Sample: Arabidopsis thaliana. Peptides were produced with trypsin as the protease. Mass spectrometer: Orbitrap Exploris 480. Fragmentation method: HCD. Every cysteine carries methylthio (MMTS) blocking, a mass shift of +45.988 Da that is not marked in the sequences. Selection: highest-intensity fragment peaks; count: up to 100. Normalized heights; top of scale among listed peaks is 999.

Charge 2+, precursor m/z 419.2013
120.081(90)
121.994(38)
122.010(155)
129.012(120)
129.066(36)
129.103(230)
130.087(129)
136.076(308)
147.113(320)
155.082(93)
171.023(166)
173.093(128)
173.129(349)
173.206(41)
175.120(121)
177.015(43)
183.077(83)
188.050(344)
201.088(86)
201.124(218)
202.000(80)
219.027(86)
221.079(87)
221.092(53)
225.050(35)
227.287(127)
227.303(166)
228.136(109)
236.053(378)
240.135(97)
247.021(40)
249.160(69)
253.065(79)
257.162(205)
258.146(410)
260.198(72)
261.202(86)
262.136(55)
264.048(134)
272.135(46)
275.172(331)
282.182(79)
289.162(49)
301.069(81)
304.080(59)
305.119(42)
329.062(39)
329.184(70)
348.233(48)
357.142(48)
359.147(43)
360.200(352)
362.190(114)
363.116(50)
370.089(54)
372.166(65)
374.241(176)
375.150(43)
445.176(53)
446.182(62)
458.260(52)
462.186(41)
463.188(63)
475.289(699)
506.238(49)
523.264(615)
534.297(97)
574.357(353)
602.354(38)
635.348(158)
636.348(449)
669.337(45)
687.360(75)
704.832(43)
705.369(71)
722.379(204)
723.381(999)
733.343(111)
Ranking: {"NCVTVQK": "98%"}
Modifications: only the fixed ones
Formula: C33H60N10O11S2
Matched intensity: 31%
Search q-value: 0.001
Residues whose order the peaks leave open: N1-C2
Matched peaks:
mz,ion
129.103,y1-H2O
130.087,y1-NH3
147.113,y1
236.053,a2
247.021,b2-NH3
257.162,y2-H2O
258.146,y2-NH3
264.048,b2
275.172,y2
329.184,internal-TVQ
363.116,b3
374.241,y3
458.260,y4-NH3
475.289,y4
574.357,y5